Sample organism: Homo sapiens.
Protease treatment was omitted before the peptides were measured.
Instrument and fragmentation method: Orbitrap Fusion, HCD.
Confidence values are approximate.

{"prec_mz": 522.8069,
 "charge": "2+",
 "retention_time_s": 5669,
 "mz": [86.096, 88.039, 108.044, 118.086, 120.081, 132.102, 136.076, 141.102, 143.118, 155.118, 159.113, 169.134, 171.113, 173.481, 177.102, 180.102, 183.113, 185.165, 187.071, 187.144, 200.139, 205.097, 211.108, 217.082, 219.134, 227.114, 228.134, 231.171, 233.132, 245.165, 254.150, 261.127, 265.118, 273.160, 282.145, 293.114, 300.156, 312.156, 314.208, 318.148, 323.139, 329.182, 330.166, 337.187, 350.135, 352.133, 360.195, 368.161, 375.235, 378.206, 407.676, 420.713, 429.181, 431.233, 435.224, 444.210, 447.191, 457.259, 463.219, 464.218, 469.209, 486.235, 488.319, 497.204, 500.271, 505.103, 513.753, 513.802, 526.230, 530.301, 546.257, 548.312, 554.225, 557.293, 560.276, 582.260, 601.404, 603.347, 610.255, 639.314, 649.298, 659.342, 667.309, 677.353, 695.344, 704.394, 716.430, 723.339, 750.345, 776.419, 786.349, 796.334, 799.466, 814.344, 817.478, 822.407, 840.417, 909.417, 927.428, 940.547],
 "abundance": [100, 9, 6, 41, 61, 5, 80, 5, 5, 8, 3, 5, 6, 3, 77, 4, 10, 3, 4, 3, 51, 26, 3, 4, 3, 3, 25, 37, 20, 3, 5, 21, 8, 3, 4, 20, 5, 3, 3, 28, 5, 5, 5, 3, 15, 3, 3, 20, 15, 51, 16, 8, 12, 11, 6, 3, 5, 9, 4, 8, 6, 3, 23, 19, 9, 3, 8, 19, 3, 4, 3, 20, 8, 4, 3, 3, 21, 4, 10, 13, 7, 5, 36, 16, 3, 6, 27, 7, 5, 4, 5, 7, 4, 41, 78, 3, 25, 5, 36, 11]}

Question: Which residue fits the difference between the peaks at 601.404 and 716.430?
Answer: The distance between the peaks is 115.026, which fits the residue mass of aspartate (D), 115.027.

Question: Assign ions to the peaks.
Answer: 132.102 (y1); 375.235 (y3); 488.319 (y4); 601.404 (y5); 716.430 (y6); 817.478 (y7); 228.134 (b2); 329.182 (b3); 444.210 (b4); 557.293 (b5); 457.259 (b8^2); 799.466 (y7-H2O); 211.108 (b2-NH3); 312.156 (b3-NH3); 200.139 (a2); 513.802 (prec-H2O^2); 314.208 (internal LIS); 330.166 (internal LTD); 86.096 (immonium L/I); 88.039 (immonium D)

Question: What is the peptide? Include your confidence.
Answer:
  NLTDLISRL (prob. 0.90)
  INTDLSRIL (prob. 0.05)
Different peptides fit this precursor.
Probably mixed in: GFYEGIM[Oxidation]LV/2 at m/z 522.76, with 118.086 (y1); 205.097 (b2); 231.171 (y2); 368.161 (b3); 378.206 (y3); 497.204 (b4); 548.312 (y5); 554.225 (b5); 667.309 (b6); 677.353 (y6); 814.344 (b7); 840.417 (y7); 927.428 (b8)